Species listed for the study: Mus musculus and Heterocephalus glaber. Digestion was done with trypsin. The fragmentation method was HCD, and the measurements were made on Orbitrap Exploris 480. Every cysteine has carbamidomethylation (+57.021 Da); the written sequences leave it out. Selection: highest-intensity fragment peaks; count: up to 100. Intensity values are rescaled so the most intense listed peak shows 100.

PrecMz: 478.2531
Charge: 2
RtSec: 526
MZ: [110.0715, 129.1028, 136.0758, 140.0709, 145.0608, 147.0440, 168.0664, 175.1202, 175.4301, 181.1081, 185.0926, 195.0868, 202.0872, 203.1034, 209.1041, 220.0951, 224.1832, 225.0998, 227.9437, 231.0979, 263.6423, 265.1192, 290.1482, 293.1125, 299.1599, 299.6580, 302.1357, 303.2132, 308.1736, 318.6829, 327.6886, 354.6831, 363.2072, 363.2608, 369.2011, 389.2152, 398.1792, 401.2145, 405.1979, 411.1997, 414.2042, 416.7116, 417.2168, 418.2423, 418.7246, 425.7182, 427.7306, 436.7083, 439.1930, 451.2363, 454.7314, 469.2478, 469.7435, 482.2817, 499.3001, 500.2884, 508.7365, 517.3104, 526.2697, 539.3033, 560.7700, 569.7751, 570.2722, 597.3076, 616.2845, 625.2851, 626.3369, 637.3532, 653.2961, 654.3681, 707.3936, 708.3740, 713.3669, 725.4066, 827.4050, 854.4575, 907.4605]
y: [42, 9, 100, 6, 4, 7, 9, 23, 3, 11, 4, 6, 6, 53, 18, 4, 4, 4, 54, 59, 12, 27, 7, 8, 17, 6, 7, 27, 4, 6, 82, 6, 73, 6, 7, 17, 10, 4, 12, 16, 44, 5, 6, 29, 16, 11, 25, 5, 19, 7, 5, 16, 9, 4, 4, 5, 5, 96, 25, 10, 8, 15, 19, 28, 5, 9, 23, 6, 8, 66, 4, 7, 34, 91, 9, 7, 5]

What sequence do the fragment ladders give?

Charge 2+ and m/z 478.2531 put the neutral mass of the precursor at 954.492 Da.

y ladder as read from the C-terminus, with water plus a proton (19.018) as the base:
y2 303.2132: +284.1954 = tentatively K + R, order unknown
y3 418.2423: +115.0291 = D
y4 517.3104: +99.0681 = V
y5 654.3681: +137.0577 = H
y6 725.4066: +71.0385 = A
y7 854.4575: +129.0509 = E
Mass difference, last y ion to MH+: 101.04 = T

b series (read from the N-terminus; start 1.007, a proton):
b2 231.0979: +230.0906 = tentatively E + T, or M + V, order unknown
b3 302.1357: +71.0378 = A
b4 439.1930: +137.0573 = H
b6 653.2961: +214.1031 = tentatively D + V, order unknown
(MH+ - H2O) less the final b ion: 284.19 = tentatively K + R, order unknown

Putting the steps together: TEAHVD[284.1954 Da]. This is not a full sequence.

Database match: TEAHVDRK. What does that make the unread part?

284.1954 Da is RK, whose residues add up to 284.196.
Its calculated mass is 954.488 Da, and the precursor gives 954.492.

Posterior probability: 99%
Identified fragments:
imm(H) 110.0715
y1-H2O 129.1028
AH-CO internal 181.1081
a2 203.1034
AH internal 209.1041
b2 231.0979
b3 302.1357
y2 303.2132
AHV internal 308.1736
y5-H2O²⁺ 318.6829
y5²⁺ 327.6886
y6²⁺ 363.2072
y3-NH3 401.2145
b7²⁺ 405.1979
a4 411.1997
y3 418.2423
y7-H2O²⁺ 418.7246
y7²⁺ 427.7306
b4 439.1930
parent-H2O²⁺ 469.2478
parent-NH3²⁺ 469.7435
y4-H2O 499.3001
y4-NH3 500.2884
y4 517.3104
b6 653.2961
y5 654.3681
y6-H2O 707.3936
y6-NH3 708.3740
y6 725.4066
y7 854.4575